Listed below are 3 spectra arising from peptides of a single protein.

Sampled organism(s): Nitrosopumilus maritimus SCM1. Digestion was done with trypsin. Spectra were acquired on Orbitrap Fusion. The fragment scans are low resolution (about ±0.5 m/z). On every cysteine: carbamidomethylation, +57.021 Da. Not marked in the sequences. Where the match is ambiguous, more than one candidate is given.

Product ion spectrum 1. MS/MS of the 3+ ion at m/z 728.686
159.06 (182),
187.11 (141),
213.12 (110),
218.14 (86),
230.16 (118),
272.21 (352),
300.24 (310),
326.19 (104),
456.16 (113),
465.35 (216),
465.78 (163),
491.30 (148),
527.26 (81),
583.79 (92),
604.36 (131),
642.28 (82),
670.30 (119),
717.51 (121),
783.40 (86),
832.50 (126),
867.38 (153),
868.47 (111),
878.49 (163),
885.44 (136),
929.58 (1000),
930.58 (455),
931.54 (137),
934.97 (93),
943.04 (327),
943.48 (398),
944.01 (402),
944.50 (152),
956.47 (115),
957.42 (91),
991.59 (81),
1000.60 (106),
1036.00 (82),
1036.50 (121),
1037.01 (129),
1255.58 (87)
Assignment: LWACDHWNTAPDILCLAK
Chance of being right: 99%
What each peak is:
159.06: immonium W
218.14: y2
272.21: a2
300.24: b2
465.35: y8^2
491.30: y4
583.79: b9-H2O^2
604.36: y5
717.51: y6
783.40: b6
832.50: y7
929.58: y8
930.58: y8 13C
943.04: y16^2
1000.60: y9
1036.00: y17^2
1255.58: b10

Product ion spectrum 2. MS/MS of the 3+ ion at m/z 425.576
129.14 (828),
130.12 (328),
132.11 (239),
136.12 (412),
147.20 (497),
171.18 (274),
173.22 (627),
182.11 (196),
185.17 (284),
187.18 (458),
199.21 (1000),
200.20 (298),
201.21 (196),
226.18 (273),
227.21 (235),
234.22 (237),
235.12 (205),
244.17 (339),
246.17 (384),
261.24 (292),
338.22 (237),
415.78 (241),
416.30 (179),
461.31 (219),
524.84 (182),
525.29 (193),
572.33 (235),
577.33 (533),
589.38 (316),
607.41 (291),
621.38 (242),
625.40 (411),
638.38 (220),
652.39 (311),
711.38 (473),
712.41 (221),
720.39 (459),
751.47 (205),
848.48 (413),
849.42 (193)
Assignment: IITVHSSLYNK
Chance of being right: 99%
What each peak is:
129.14: y1-H2O
136.12: immonium Y
147.20: y1
199.21: a2
261.24: y2
415.78: y7-H2O^2
524.84: y9^2
572.33: y10-H2O^2
607.41: y5-NH3
711.38: y6
712.41: y6 13C
848.48: y7
849.42: y7 13C

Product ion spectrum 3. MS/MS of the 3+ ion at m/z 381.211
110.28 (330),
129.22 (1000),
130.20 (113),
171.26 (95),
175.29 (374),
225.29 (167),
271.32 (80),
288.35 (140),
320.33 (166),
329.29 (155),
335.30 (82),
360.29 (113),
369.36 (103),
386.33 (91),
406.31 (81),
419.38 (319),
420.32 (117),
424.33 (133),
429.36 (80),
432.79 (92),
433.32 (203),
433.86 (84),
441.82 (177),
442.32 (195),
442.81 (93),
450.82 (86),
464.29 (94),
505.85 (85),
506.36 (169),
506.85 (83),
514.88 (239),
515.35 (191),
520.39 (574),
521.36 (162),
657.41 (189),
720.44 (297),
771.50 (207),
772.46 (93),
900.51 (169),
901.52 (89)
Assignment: LKENHTMIR
Chance of being right: 99%
What each peak is:
110.28: immonium H
175.29: y1
225.29: b2-NH3
271.32: y2-NH3
288.35: y2
320.33: y5-H2O^2
329.29: y5^2
386.33: y6^2
419.38: y3
420.32: y3 13C
441.82: y7-H2O^2
450.82: y7^2
505.85: y8-H2O^2
514.88: y8^2
520.39: y4
521.36: y4 13C
657.41: y5
771.50: y6
772.46: y6 13C
900.51: y7
901.52: y7 13C

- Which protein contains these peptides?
  Putative [LysW]-aminoadipate semialdehyde/glutamate semialdehyde transaminase (lysJ, A9A1K8).

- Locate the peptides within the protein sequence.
  IITVHSSLYNK (64-74), LWACDHWNTAPDILCLAK (224-241), LKENHTMIR (311-319).

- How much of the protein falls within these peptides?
  The protein has 393 residues and they cover 38 of them (10%).